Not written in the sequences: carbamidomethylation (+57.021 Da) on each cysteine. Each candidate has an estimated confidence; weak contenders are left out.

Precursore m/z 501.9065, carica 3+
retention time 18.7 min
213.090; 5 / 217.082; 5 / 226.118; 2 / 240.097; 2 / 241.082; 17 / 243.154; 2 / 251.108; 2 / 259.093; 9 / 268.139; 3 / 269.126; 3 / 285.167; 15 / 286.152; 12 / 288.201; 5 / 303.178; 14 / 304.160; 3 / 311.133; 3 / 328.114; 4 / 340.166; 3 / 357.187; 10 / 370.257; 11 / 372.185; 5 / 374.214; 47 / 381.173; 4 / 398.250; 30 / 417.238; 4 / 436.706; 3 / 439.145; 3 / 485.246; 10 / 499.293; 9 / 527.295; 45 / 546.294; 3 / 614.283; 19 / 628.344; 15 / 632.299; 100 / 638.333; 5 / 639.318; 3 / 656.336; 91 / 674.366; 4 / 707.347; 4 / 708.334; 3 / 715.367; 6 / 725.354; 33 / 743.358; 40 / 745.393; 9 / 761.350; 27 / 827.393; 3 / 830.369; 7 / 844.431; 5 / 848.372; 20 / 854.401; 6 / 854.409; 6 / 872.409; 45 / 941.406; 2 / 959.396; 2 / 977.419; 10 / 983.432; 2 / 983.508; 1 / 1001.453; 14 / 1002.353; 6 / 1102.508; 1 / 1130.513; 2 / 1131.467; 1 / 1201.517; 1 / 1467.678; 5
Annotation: 303.178 = y2 +QR, 374.214 = y3 +A, 632.299 = y5 +EE, 761.350 = y6 +E, 381.173 = y6++, 848.372 = y7 +S, 977.419 = y8 +E, 285.167 = b2 +RQ, 398.250 = b3 +L, 527.295 = b4 +E, 656.336 = b5 +E, 743.358 = b6 +S, 372.185 = b6++, 872.409 = b7 +E, 436.706 = b7++, 1001.453 = b8 +E, 1201.517 = b10 +EA, 286.152 = y2-NH3, 357.187 = y3-NH3, 485.246 = y4-H2O, 614.283 = y5-H2O, 830.369 = y7-H2O, 959.396 = y8-H2O, 268.139 = b2-NH3, 638.333 = b5-H2O, 639.318 = b5-NH3, 725.354 = b6-H2O, 854.401 = b7-H2O, 983.432 = b8-H2O, 370.257 = a3, 628.344 = a5, 217.082 = int. ES, 241.082 = int. EE-H2O, 259.093 = int. EE
Proposed sequence: RQLEESEEEAQR
Estimated confidence: very strong
Formula: C59H98N20O26
Bonds covered: 9 of 11

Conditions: The sample originates from Oncorhynchus mykiss. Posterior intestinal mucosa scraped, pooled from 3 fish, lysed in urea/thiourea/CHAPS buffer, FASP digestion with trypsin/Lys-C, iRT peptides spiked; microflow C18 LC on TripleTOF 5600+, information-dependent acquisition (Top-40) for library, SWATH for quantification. Sample conditions: material: posterior intestinal mucosa; treatment: mock exposure (sterile tryptic soya broth); time: 3 days post exposure; extract: FASP tryptic digest. The proteins had been digested by trypsin. The measurements were made on TripleTOF 5600.